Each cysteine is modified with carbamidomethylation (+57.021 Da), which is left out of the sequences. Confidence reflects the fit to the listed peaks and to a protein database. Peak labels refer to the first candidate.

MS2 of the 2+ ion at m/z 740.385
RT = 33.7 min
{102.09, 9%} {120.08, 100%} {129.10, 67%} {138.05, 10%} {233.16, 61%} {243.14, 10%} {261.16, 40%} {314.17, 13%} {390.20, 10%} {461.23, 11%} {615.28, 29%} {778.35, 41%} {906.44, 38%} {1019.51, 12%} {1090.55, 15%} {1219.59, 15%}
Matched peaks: 120.08 is F immonium | 233.16 is a(2) | 261.16 is b(2) | 314.17 is int LEA | 390.20 is b(3) | 461.23 is b(4) | 615.28 is y(5) | 778.35 is y(6) | 906.44 is y(7) | 1019.51 is y(8) | 1090.55 is y(9) | 1219.59 is y(10)
Proposed sequence: FLEALKYGYGYR
Assignment confidence: confident, 99%
Formula: C72H102N16O18
Theoretical neutral mass: 1478.7558 Da
Share of listed intensity explained: 80%
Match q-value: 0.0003
Precursor neutral mass: 1478.755 Da

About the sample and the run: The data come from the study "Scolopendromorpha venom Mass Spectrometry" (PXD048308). About 5 ug whole venom digested with an all-in-one trypsin kit, spiked with digested E. coli standard proteins; nanoLC C18 60 min gradient, Q Exactive HF data-dependent top-20 HCD, positive mode. Experimental condition: organism: Hemiscolopendra marginata; material: whole venom; extract: tryptic digest with spiked E. coli protein standards. The enzyme used for digestion was trypsin. Instrument = Q Exactive HF.